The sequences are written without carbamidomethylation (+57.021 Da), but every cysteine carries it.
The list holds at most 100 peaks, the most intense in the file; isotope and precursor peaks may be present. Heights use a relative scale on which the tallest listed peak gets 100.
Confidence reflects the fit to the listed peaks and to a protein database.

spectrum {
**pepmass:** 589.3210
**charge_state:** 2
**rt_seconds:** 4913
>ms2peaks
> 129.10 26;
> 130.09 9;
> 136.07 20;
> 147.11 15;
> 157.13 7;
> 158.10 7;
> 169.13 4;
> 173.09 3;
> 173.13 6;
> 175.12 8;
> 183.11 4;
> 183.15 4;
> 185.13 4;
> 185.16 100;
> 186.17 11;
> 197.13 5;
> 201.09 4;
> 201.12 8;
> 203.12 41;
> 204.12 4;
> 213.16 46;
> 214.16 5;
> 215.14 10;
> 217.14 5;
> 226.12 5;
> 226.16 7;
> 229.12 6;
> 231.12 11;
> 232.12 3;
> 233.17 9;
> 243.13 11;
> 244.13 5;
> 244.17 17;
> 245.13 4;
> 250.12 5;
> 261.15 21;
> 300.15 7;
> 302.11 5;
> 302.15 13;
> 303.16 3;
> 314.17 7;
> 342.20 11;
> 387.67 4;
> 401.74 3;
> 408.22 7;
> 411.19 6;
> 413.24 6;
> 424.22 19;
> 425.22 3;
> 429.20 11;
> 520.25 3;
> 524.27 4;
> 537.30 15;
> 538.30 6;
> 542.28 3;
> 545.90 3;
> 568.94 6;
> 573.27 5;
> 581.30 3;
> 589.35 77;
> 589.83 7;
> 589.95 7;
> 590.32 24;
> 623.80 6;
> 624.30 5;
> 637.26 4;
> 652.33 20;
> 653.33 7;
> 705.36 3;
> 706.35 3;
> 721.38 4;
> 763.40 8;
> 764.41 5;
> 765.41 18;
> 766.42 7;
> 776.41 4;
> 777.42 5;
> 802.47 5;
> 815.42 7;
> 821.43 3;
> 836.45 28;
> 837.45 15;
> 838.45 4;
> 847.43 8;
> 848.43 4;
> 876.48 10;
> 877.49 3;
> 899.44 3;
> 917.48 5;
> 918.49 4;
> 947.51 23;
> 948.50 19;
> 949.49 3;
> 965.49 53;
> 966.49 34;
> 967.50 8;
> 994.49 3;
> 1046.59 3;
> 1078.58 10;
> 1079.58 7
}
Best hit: VLEALDLYNK
Reliability: secure, 99%
PTMs: none
Chemical formula: C54H88N12O17
Cleavages seen: 9 of 9
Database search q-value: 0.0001
Observed mass: 1176.627 Da
Stretches of unproven order: none
Peaks accounted for:
129.10,y1-H2O
130.09,y1-NH3
136.07,immonium Y
147.11,y1
173.09,EA-CO internal
185.16,a2
186.17,a2 isotope
201.09,EA internal
201.12,LD-CO internal
213.16,b2
214.16,b2 isotope
215.14,LE-CO internal
229.12,LD internal
243.13,LE internal
261.15,y2
300.15,ALD internal
314.17,LEA internal
342.20,b3
413.24,b4
424.22,y3
425.22,y3 isotope
429.20,EALD internal
537.30,y4
538.30,y4 isotope
652.33,y5
653.33,y5 isotope
765.41,y6
766.42,y6 isotope
836.45,y7
837.45,y7 isotope
838.45,y7 2nd isotope
965.49,y8
966.49,y8 isotope
967.50,y8 2nd isotope
1078.58,y9
1079.58,y9 isotope

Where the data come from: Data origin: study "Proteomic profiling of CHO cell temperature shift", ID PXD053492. The sample material stems from Cricetulus griseus. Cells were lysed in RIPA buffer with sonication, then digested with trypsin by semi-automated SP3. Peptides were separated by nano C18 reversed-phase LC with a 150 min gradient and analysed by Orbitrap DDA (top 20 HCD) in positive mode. Sample details: strain: CHO-K1 (monoclonal antibody producing); material: cells; medium: SFM-II; treatment: temperature shift to 31 °C. Proteolytic enzyme: trypsin. Note that the data were acquired on Orbitrap Eclipse with HCD fragmentation.